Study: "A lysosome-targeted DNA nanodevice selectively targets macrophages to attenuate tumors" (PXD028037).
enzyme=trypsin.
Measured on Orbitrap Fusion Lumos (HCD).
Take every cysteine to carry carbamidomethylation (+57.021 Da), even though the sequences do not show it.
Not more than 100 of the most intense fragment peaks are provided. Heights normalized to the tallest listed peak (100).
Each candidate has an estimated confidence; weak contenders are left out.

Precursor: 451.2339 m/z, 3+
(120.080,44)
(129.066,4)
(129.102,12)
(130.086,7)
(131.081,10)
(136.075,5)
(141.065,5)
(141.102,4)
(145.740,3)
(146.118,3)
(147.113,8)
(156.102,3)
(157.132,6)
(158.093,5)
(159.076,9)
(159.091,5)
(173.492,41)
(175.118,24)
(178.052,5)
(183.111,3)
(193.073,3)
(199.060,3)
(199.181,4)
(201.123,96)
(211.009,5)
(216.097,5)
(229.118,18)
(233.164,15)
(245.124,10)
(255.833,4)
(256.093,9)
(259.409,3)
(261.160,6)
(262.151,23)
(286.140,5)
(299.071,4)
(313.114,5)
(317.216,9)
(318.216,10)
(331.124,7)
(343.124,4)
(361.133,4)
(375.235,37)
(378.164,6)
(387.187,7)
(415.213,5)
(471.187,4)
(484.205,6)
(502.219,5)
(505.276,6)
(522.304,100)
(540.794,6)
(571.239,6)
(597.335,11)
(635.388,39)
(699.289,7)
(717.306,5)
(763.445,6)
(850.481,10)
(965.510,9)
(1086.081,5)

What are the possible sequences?
DLGTDSQIFISR, 99%

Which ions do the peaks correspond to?
120.080 -> Imm-F, 131.081 -> int(GT-CO), 141.065 -> int(GT-H2O), 158.093 -> y1-NH3, 159.076 -> int(GT), 175.118 -> y1, 201.123 -> a2, 216.097 -> int(SQ), 229.118 -> b2, 233.164 -> int(IF-CO), 245.124 -> y2-NH3, 261.160 -> int(IF), 262.151 -> y2, 286.140 -> b3, 313.114 -> int(DSQ-H2O), 331.124 -> int(DSQ), 361.133 -> int(GTDS), 375.235 -> y3, 387.187 -> b4, 484.205 -> b5-H2O, 502.219 -> b5, 505.276 -> y4-NH3, 522.304 -> y4, 571.239 -> b6-H2O, 635.388 -> y5, 699.289 -> b7-H2O, 717.306 -> b7, 763.445 -> y6, 850.481 -> y7, 965.510 -> y8

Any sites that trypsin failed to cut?
Missed sites: 0.

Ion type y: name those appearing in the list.
y1, y2, y3, y4, y5, y6, y7 and y8.

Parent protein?
Rab GDP dissociation inhibitor beta (Gdi2, Q61598), residues 391 to 402.